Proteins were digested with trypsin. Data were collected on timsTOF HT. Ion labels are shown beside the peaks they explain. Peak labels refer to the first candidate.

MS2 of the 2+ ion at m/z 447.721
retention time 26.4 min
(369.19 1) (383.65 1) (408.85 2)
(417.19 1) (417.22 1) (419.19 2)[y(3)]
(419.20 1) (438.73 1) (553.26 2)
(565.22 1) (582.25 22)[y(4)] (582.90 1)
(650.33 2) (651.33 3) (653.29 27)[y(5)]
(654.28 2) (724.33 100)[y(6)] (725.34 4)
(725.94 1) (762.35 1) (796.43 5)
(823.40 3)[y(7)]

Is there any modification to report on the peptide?
None to report.

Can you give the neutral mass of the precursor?
It is 893.427 Da, since (m/z − 1.00728) × 2 gives that value.

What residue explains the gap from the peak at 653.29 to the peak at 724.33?
Taking the difference yields 71.04, in agreement with alanine (A), residue mass 71.04.

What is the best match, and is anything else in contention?
AVAAYEDR
Confidence: 99%